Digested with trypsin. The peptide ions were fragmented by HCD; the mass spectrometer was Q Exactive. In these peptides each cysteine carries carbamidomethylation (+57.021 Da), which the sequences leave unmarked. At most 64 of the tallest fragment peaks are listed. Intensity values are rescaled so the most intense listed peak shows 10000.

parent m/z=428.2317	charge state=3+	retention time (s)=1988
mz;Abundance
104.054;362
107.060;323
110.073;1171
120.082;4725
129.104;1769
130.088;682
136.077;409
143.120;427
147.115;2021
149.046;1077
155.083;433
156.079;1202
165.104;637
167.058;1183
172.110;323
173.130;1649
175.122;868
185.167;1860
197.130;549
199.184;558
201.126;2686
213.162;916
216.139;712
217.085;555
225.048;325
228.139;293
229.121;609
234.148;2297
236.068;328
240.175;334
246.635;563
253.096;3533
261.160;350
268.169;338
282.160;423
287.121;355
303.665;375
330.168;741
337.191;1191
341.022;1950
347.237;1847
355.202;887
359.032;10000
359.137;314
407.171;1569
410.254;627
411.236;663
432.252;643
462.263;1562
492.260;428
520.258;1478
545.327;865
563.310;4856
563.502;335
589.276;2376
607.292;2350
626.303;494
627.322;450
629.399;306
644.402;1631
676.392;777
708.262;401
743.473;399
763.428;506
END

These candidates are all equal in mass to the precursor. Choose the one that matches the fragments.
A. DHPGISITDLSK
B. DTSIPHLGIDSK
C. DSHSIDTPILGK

A fits best. Matched b and y ions per candidate: 11 for A, 4 for B and 1 for C.

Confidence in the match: 0.99
Fragment ions:
- 147.115: y_1
- 234.148: y_2
- 347.237: y_3
- 462.263: y_4
- 563.310: y_5
- 282.160: y_5++
- 676.392: y_6
- 763.428: y_7
- 253.096: b_2
- 407.171: b_4
- 520.258: b_5
- 607.292: b_6
- 129.104: y_1-H2O
- 130.088: y_1-NH3
- 216.139: y_2-H2O
- 589.276: b_6-H2O
- 492.260: a_5
- 268.169: internal-PGI
- 330.168: internal-ITD
- 355.202: internal-PGIS
- 110.073: imm(H)